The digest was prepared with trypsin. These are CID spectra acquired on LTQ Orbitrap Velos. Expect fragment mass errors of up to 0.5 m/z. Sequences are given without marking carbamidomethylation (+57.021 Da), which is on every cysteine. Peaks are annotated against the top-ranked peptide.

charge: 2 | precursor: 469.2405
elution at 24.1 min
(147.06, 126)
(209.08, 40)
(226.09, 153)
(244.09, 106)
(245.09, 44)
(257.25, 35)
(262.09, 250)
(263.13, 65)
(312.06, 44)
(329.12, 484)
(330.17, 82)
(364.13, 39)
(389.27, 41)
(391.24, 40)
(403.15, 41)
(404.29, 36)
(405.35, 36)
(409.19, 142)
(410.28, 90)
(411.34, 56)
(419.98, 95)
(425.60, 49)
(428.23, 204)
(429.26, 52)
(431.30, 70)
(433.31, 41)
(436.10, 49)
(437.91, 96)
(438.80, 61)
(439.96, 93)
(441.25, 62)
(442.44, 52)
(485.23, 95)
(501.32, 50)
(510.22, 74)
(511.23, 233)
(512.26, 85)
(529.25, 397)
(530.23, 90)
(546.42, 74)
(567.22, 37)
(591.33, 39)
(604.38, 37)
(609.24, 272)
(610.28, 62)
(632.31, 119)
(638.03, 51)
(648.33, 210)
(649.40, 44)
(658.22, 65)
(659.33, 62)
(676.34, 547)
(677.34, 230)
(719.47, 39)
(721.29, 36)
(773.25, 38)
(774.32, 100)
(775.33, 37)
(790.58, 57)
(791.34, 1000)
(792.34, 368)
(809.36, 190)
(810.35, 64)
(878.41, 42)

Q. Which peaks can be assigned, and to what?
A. {"y1 +K": 147.06, "y2 +D": 262.09, "y3 +F": 409.19, "y4 +T": 510.22, "y5 +V": 609.24, "b3 +RGD": 329.12, "b4 +V": 428.23, "b5 +T": 529.25, "b6 +F": 676.34, "b7 +D": 791.34, "y2-H2O": 244.09, "y5-H2O": 591.33, "b3-NH3": 312.06, "b5-H2O": 511.23, "b6-H2O": 658.22, "b7-H2O": 773.25, "b7-NH3": 774.32, "a6": 648.33, "b4 iso1": 429.26, "b5 iso1": 530.23, "y5 iso1": 610.28, "b6 iso1": 677.34, "b7-NH3 iso1": 775.33, "b7 iso1": 792.34}

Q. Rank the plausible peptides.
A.
1. RGDVTFDK (0.99)

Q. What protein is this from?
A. Uncharacterized protein (mhp478, Q600H7, Mesomycoplasma hyopneumoniae), residues 177 to 184.

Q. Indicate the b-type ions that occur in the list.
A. b3, b4, b5, b6 and b7.